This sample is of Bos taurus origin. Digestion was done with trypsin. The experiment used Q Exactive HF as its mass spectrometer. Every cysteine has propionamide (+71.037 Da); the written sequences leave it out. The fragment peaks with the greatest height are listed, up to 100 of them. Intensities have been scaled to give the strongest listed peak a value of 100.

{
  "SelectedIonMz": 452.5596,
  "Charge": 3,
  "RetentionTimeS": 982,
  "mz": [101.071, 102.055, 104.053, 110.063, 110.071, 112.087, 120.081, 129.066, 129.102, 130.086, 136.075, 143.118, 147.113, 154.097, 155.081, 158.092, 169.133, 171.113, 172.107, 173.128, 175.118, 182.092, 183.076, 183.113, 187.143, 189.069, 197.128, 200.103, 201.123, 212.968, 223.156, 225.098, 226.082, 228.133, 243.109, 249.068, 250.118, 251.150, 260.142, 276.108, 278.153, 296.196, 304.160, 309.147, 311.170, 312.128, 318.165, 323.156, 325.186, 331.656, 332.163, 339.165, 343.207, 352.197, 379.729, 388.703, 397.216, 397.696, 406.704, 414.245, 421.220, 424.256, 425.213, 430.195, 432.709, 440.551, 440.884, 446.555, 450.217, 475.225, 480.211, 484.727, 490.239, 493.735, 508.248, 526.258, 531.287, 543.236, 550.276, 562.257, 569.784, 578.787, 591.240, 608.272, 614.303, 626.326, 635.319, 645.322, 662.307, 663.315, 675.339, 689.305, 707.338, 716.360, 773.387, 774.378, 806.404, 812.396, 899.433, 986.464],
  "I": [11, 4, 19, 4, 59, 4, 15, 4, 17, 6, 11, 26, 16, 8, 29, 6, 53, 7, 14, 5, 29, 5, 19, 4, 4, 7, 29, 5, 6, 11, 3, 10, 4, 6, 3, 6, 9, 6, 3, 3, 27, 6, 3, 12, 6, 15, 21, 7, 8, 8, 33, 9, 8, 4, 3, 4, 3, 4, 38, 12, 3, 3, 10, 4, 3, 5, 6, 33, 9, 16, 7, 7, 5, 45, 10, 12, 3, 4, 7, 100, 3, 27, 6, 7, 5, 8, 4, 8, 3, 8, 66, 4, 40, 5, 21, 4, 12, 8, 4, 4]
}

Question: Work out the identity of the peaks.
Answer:
- y5, 562.257
- y6, 675.339
- immonium H, 110.071
- y9^2, 493.735
- y7^2, 406.704
- b7-H2O^2, 332.163
- prec-H2O^3, 446.555
- y1, 175.118
- y11^2, 578.787
- int. GL-CO, 143.118
- b2-NH3, 183.076
- y4, 475.225
- int. SSH, 312.128
- a2, 172.107
- b6-H2O, 526.258
- a1, 101.071
- int. LSSH, 425.213
- int. SH, 225.098
- y8^2, 450.217
- b7-H2O, 663.315
- y7, 812.396
- int. GL, 171.113
- y10^2, 550.276
- y9-H2O^2, 484.727
- int. LS, 201.123
- int. HL, 251.150
- y1-NH3, 158.092
- b2-H2O, 182.092
- y12^2, 614.303
- b2, 200.103
- int. LS-CO, 173.128
- b8-H2O^2, 388.703
- int. LS-H2O, 183.113
- b4-H2O, 352.197
- y8, 899.433
- int. AG, 129.066
- y9, 986.464
- immonium E, 102.055
- y7-H2O^2, 397.696
- immonium R-NH3, 112.087
- b9-NH3^2, 432.709
- y11-H2O^2, 569.784
- int. HL-CO, 223.156
- y2, 304.160

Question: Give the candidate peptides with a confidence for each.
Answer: QAGLSSHLSGNER (0.99)

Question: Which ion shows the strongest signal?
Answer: The peak at m/z 562.257 is assigned to y5, which represents the last 5 residues (SGNER), charge 1+.

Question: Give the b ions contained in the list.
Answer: b2.

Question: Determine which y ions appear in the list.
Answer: y1, y2, y4, y5, y6, y7, y8, y9, y10, y11 and y12.